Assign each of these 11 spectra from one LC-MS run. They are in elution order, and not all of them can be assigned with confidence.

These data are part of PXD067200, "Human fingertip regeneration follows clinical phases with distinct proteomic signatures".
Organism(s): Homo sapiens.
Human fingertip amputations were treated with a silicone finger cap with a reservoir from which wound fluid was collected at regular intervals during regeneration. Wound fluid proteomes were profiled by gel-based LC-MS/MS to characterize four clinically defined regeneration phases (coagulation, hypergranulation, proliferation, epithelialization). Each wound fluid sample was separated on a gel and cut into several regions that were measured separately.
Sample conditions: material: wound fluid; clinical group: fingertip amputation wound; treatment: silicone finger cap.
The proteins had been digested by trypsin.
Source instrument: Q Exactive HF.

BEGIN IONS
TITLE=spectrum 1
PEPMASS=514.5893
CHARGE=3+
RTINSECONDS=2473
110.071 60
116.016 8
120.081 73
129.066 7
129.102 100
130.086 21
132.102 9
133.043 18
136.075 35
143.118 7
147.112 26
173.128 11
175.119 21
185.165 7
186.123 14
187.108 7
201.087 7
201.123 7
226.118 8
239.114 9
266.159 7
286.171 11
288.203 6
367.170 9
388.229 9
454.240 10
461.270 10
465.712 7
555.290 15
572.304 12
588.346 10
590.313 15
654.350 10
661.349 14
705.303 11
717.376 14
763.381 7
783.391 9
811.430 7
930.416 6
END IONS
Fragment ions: 132.102 y1 +L | 454.240 y4 +HQG | 555.290 y5 +T | 654.350 y6 +V | 783.391 y7 +E | 266.159 b2 +HK | 367.170 int THQ | 110.071 immonium H | 133.043 immonium C(cam) | 136.075 immonium Y
Interpretation: HKVYAC[+57.0215]EVTHQGL (0.90)
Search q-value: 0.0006

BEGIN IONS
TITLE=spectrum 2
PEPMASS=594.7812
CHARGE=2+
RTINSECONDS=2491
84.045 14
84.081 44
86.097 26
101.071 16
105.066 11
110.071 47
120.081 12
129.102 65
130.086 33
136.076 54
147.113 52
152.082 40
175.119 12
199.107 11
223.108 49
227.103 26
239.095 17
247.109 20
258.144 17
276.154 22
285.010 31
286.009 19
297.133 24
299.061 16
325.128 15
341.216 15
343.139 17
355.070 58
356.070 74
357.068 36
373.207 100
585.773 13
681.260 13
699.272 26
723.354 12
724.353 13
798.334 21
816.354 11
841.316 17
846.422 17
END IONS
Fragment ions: 147.113 y1 +K | 276.154 y2 +E | 373.207 y3 +P | 846.422 y8 | 343.139 b2 +[+42.0106]-HY | 816.354 b7 | 129.102 y1-H2O | 130.086 y1-NH3 | 258.144 y2-H2O | 325.128 b2-H2O | 699.272 b6-H2O | 798.334 b7-H2O | 152.082 a1 | 585.773 precursor-H2O++ | 199.107 int PE-CO | 227.103 int PE | 84.045 immonium E-H2O | 84.081 immonium K-NH3 | 110.071 immonium H | 136.076 immonium Y
Interpretation: [+42.0106]-HYEGSTVPEK (0.35)

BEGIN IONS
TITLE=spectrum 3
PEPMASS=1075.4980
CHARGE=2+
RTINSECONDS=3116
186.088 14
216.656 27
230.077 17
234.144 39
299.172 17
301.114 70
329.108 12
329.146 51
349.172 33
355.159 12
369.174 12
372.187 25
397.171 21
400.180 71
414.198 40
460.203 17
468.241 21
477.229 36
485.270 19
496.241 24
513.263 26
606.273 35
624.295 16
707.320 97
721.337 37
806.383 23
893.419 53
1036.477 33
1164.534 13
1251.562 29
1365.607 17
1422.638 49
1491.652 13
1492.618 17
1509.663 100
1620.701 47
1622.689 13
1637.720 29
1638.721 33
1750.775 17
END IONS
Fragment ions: 234.144 y2 +SK | 349.172 y3 +D | 477.229 y4 +Q | 606.273 y5 +E | 707.320 y6 +T | 806.383 y7 +V | 893.419 y8 +S | 1036.477 y9 +E[+14.0157] | 1164.534 y10 +Q | 1251.562 y11 +S | 1365.607 y12 +N | 1422.638 y13 +G | 1509.663 y14 +S | 1637.720 y15 +Q | 329.146 b3 +VDN | 400.180 b4 +A | 513.263 b5 +L | 460.203 y4-NH3 | 1491.652 y14-H2O | 1492.618 y14-NH3 | 1620.701 y15-NH3 | 496.241 b5-NH3 | 624.295 b6-NH3 | 372.187 a4 | 485.270 a5 | 186.088 int NA | 230.077 int DN | 299.172 int NAL | 301.114 int DNA | 414.198 int DNAL | 1638.721 y15 13C
Interpretation: VDNALQSGNSQE[+14.0157]SVTEQDSK (0.90)
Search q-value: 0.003

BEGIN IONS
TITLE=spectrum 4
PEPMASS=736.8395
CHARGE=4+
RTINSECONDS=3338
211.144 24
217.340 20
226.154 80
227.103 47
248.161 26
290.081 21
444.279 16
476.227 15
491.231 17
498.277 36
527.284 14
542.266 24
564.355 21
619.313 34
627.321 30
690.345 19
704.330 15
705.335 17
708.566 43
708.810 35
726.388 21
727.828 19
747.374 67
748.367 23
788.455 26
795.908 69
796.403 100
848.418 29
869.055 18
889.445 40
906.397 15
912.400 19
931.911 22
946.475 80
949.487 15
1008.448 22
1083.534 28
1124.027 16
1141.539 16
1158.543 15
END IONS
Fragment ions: 498.277 y4 | 627.321 y5 +E | 726.388 y6 +V | 889.445 y7 +Y | 946.475 y8 +G | 1083.534 y9 +H | 542.266 y9++ | 747.374 y13++ | 795.908 y14++ +P | 1158.543 y21++ | 869.055 y23+++ +C[+57.0215]E | 708.566 y25++++ +PE | 211.144 b2 +LP | 690.345 y12-NH3++ | 796.403 y14++ 13C
Interpretation: LPEC[+57.0215]EAD[-18.0106]DGC[+57.0215]PKPPEIAHGYVEHSVR (0.20) / LPEC[+57.0215]EADD[-18.0106]GC[+57.0215]PKPPEIAHGYVEHSVR (0.20)

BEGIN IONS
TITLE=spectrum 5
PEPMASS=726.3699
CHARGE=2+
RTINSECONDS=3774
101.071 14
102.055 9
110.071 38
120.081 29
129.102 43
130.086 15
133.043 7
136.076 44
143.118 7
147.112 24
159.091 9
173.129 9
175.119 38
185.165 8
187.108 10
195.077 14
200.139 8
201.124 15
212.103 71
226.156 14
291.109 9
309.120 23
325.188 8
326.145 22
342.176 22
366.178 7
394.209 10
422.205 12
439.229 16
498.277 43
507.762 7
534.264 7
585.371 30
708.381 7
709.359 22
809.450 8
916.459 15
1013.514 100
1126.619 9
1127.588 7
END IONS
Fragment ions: 147.112 y1 +K | 916.459 y8 | 1013.514 y9 +P | 212.103 b2 +NP | 326.145 b3 +N | 439.229 b4 +L | 129.102 y1-H2O | 130.086 y1-NH3 | 195.077 b2-NH3 | 309.120 b3-NH3 | 422.205 b4-NH3 | 325.188 int PNL | 102.055 immonium E
Interpretation: NPNLPPETVDS[+27.9949]LK (0.20) / NPNLPPET[+27.9949]VDSLK (0.15)

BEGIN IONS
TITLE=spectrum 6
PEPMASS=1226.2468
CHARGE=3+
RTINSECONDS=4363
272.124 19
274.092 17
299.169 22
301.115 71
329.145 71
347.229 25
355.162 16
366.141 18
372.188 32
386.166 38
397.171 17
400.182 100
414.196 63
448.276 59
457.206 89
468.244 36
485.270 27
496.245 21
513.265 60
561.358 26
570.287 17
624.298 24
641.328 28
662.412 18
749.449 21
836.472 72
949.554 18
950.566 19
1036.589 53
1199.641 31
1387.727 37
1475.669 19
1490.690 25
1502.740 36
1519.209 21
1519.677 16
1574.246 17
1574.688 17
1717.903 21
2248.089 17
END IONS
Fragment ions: 347.229 y3 +LSK | 448.276 y4 +T | 561.358 y5 +L | 662.412 y6 +T | 749.449 y7 +S | 836.472 y8 +S | 949.554 y9 +L | 1036.589 y10 +S | 1199.641 y11 +Y | 1387.727 y13 +ST | 1502.740 y14 +D | 1717.903 y16 +SK | 2248.089 y20 | 329.145 b3 +VDN | 400.182 b4 +A | 513.265 b5 +L | 641.328 b6 +Q | 1574.246 y29-NH3++ | 496.245 b5-NH3 | 624.298 b6-NH3 | 372.188 a4 | 485.270 a5 | 299.169 int NAL | 301.115 int QD[+57.0215] | 414.196 int DNAL
Interpretation: VDNALQSGNSQESVTEQD[+57.0215]SKDSTYSLSSTLTLSK (0.15) / VDNALQSGNSQESVTE[+57.0215]QDSKDSTYSLSSTLTLSK (0.10) / VDNALQSGNSQESVTEQDSK[+57.0215]DSTYSLSSTLTLSK (0.05)

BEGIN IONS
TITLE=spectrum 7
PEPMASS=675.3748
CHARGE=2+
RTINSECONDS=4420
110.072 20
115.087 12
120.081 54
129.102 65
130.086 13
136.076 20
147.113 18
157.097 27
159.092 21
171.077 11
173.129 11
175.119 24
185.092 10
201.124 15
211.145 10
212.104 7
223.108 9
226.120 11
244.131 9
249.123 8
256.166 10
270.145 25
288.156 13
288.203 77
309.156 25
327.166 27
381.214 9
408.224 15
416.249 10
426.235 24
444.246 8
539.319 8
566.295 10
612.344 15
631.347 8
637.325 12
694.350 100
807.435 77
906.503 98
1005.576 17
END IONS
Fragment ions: 175.119 y1 +R | 288.203 y2 +L | 566.295 y4 +YD | 637.325 y5 +A | 694.350 y6 +G | 807.435 y7 +L | 906.503 y8 +V | 1005.576 y9 +V | 157.097 b2 +GV | 244.131 b3 +S | 444.246 b5 +TV | 226.120 b3-H2O | 327.166 b4-H2O | 426.235 b5-H2O | 129.102 a2 | 416.249 a5 | 173.129 int TV-CO | 201.124 int TV | 270.145 int VST-H2O | 288.156 int VST | 136.076 immonium Y
Interpretation: GVSTVVLGAYDLR (0.99)
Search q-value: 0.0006

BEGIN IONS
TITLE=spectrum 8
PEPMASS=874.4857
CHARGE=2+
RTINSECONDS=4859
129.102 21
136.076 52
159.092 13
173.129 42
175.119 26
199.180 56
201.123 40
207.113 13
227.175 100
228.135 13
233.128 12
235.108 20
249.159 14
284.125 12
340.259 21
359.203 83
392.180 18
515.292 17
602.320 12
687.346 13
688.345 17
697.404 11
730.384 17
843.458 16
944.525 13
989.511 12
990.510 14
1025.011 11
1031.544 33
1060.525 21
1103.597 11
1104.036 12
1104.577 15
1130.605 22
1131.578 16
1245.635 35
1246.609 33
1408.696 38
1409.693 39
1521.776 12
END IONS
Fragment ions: 175.119 y1 +R | 359.203 y3 +PS | 515.292 y5 +GV | 602.320 y6 +S | 1245.635 y12 | 1408.696 y13 +Y | 1521.776 y14 +I | 227.175 b2 +LL | 340.259 b3 +I | 199.180 a2 | 173.129 int SL-CO | 201.123 int SL | 136.076 immonium Y | 1409.693 y13 13C
Interpretation: LLIYKAS[+27.9949]SLESGVPSR (0.15) / LLIYKASS[+27.9949]LESGVPSR (0.15) / LLIYK[+27.9949]ASSLESGVPSR (0.10)

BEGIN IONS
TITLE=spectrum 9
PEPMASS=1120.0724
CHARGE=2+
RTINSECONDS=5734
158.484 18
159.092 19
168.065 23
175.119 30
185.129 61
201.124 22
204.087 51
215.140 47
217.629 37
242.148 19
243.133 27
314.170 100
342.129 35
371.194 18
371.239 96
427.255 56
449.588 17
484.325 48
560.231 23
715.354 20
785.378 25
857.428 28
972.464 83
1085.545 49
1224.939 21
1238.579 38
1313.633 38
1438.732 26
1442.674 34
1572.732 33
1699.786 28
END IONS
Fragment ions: 175.119 y1 +R | 371.239 y3 +PV | 484.325 y4 +I | 857.428 y7 +E[+14.0157]DD | 972.464 y8 +D | 1085.545 y9 +I | 1313.633 y11 +DL | 1442.674 y12 +E | 1699.786 y14 +QE | 185.129 b2 +AL | 314.170 b3 +E | 427.255 b4 +I | 215.140 int LE-CO | 242.148 int LQ | 243.133 int LE | 371.194 int LQE
Interpretation: ALEILQEEDLIDE[+14.0157]DDIPVR (0.45) / ALEILQEEDLIDED[+14.0157]DIPVR (0.20) / ALEILQEEDLIDEDD[+14.0157]IPVR (0.20)

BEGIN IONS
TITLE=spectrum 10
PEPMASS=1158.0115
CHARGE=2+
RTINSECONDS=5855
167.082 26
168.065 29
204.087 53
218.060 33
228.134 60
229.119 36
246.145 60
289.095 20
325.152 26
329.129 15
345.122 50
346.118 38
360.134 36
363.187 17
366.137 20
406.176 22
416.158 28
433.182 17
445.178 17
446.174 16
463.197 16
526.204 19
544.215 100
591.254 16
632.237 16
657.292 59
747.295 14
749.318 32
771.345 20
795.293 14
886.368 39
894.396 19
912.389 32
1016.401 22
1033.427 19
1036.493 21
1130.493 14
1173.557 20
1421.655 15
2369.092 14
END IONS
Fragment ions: 246.145 y2 +QV | 406.176 y3 +C[+57.0215] | 463.197 y4 +G | 591.254 y5 +Q | 749.318 y7 +GT | 912.389 y8 +Y | 345.122 b3 +[+42.0106]-AAC[+57.0215] | 416.158 b4 +A | 544.215 b5 +Q | 657.292 b6 +L | 771.345 b7 +N | 886.368 b8 +D | 1033.427 b9 +F | 228.134 y2-H2O | 229.119 y2-NH3 | 446.174 y4-NH3 | 167.082 b2-H2O | 526.204 b5-H2O | 1016.401 b9-NH3 | 218.060 int GC[+57.0215] | 289.095 int C[+57.0215]Q | 346.118 int QGC[+57.0215] | 360.134 int C[+57.0215]AQ
Interpretation: [+42.0106]-AAC[+57.0215]AQLNDFLQEYGTQGC[+57.0215]QV (0.90)
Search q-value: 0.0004

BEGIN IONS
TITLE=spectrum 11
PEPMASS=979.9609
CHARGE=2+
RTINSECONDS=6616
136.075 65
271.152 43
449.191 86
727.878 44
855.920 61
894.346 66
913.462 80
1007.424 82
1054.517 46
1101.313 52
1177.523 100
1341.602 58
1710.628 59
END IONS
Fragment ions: 449.191 y4 | 894.346 y8 | 1007.424 y9 +I | 1177.523 y11 +GI | 136.075 immonium Y
Interpretation: N[+0.9840]GVAYLYGIISWGDGC[+57.0215]GR (0.55)